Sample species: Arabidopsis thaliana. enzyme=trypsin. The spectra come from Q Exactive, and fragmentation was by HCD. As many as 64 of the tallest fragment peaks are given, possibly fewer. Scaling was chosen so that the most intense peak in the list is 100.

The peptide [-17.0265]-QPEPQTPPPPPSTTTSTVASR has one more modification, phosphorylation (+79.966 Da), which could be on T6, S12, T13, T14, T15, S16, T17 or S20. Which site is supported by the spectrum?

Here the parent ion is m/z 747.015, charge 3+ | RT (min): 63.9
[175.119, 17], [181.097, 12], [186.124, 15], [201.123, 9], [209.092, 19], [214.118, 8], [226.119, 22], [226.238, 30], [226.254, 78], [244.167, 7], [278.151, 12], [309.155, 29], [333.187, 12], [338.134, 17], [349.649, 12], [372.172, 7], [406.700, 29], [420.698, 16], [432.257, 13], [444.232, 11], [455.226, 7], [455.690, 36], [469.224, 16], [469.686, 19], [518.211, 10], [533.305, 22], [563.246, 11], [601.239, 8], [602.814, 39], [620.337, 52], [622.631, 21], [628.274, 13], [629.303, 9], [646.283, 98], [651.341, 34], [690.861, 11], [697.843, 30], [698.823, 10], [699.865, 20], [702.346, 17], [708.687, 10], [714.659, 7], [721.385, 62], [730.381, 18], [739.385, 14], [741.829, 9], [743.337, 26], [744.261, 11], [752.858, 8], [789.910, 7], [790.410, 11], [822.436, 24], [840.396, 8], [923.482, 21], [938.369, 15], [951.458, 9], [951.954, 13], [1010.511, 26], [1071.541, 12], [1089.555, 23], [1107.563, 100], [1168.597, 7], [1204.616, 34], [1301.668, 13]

The location is T6: [-17.0265]-QPEPQT[+79.9663]PPPPPSTTTSTVASR. Putting the modification on T6 matches y12(2+) at 602.814, y11 at 1107.563 and y12 at 1204.616; putting it on S12 does not. y12(2+) at 602.814, y11 at 1107.563 and y12 at 1204.616 can be explained by T6 but not by T13. It is T6, and not T14, that fits y12(2+) at 602.814, y11 at 1107.563 and y12 at 1204.616.

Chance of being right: 0.99
Interpreted peaks: 175.119 = y1, 181.097 = a2, 201.123 = int TV, 209.092 = b2, 226.119 = int PQ, 333.187 = y3, 338.134 = b3, 432.257 = y4, 533.305 = y5, 563.246 = b5, 601.239 = int PQT[+79.9663]PP, 602.814 = y12(2+), 620.337 = y6, 646.283 = b6-H3PO4, 651.341 = y13(2+), 690.861 = y14-H2O(2+), 699.865 = y14(2+), 721.385 = y7, 739.385 = y15-H2O(2+), 743.337 = b7-H3PO4, 744.261 = b6, 789.910 = y16-H3PO4(2+), 790.410 = y16-H3PO4(2+) 13C, 822.436 = y8, 840.396 = b8-H3PO4, 923.482 = y9, 938.369 = b8, 951.458 = y18(2+), 951.954 = y18(2+) 13C, 1010.511 = y10, 1089.555 = y11-H2O, 1107.563 = y11, 1204.616 = y12, 1301.668 = y13